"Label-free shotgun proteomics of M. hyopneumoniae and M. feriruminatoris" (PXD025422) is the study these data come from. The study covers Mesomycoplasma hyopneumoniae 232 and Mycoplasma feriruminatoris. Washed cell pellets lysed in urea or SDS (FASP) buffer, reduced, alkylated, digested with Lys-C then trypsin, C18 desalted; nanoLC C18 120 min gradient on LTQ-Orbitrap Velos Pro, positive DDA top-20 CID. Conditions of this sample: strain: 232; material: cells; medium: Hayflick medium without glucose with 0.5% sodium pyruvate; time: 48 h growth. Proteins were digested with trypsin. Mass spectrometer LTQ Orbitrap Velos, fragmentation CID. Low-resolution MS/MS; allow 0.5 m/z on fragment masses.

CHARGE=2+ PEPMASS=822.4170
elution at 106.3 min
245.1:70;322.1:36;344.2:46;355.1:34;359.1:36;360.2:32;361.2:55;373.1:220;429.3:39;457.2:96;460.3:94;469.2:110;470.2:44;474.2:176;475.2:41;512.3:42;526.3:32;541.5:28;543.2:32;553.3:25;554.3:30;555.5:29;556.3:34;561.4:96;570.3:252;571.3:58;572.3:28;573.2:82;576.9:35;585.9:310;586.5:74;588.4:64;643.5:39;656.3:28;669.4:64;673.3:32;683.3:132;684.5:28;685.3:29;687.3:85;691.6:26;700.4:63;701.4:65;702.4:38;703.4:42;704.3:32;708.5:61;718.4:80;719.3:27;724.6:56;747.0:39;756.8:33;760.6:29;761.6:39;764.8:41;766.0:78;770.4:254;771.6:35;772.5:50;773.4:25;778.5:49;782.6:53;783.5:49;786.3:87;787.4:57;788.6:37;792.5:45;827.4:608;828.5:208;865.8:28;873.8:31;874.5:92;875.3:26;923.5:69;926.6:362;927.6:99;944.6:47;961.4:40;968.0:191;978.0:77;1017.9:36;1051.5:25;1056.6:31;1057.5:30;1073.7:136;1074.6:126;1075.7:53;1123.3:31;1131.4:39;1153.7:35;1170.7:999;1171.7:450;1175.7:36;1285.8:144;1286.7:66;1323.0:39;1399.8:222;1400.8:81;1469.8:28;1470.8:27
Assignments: y2 (322.1), y3 (469.2), y4 (570.3), y5 (683.3), y6 (770.4), y7 (827.4), y8 (926.6), y9 (1073.7), y10 (1170.7), y10^2 (585.9), y11 (1285.8), y12 (1399.8), b2 (245.1), b3 (359.1), b4 (474.2), b6 (718.4), b8 (874.5), b9 (961.4), b11 (1175.7), b13 (1469.8), y10-NH3 (1153.7), b4-NH3 (457.2), b5-NH3 (554.3), b6-NH3 (701.4), y3+i (470.2), b4+i (475.2), y5+i (684.5), b6-NH3+i (702.4), b6+i (719.3), y6+i (771.6), y7+i (828.5), b8+i (875.3), y8+i (927.6), y10+i (1171.7), y11+i (1286.7), y12+i (1400.8), b13+i (1470.8)
Proposed sequence: IMNDPFVGSLTFFR - confident
PTMs: none | Calculated monoisotopic mass: 1642.8177 Da | Cleavages seen: 12 of 13 | From protein: Elongation factor G (fusA, Q601W8) | Organism: Mesomycoplasma hyopneumoniae | Order not shown by the fragments: I1-M2